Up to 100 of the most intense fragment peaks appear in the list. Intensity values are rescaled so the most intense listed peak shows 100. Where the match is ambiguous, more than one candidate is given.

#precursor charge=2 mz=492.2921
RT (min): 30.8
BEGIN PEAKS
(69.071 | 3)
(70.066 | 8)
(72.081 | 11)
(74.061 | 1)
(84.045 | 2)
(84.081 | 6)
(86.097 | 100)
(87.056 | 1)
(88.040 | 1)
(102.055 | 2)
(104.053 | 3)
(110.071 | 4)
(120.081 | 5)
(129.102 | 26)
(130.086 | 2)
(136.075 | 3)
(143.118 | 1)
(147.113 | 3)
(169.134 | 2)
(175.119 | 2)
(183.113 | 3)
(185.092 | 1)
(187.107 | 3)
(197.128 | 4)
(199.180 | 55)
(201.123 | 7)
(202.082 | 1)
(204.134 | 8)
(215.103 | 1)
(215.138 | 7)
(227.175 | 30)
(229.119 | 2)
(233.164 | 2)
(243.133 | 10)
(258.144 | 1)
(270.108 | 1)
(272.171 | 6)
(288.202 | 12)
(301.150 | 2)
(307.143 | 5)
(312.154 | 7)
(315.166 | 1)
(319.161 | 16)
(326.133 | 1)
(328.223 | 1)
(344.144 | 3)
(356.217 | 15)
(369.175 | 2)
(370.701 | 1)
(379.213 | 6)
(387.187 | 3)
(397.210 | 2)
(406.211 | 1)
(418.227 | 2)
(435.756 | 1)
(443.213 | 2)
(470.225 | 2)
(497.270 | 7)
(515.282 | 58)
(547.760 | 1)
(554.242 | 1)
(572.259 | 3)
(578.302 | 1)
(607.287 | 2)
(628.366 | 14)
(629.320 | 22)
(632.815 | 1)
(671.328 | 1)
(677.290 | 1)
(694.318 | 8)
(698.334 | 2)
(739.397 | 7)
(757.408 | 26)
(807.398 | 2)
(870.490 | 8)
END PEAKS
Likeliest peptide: ILEIPVN[+0.9840]GK
Match confidence: 99%
Elemental formula: C45H78N10O14; Calculated mass: 982.5699 Da; Mass error: -0.3 ppm; Intensity explained: 75%; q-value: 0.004; Organism: Nezara viridula; Precursor neutral mass: 982.570 Da
Fragment ions: immonium P (70.066) | immonium V (72.081) | immonium E-H2O (84.045) | immonium K-NH3 (84.081) | immonium L/I (86.097) | immonium E (102.055) | y1-H2O (129.102) | y1-NH3 (130.086) | y1 (147.113) | int(PV-CO) (169.134) | y2-NH3 (187.107) | int(PV) (197.128) | a2 (199.180) | y2 (204.134) | int(VN[+0.9840]) (215.103) | int(LE-CO) (215.138) | b2 (227.175) | int(LE) (243.133) | y5²⁺ (258.144) | y3-H2O (301.150) | int(PVN[+0.9840]) (312.154) | y3 (319.161) | a3 (328.223) | b3 (356.217) | int(PVN[+0.9840]G) (369.175) | y4 (418.227) | y5 (515.282) | y6 (628.366) | y7-H2O (739.397) | y7 (757.408) | y8 (870.490)

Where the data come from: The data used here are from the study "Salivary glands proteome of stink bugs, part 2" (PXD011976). The biological material was derived from Nezara viridula. The sample: material: salivary glands; sex and stage: mature female; extract: soluble protein extract, trypsin digest. Protein digestion was performed with trypsin. Instrument = Q Exactive Plus.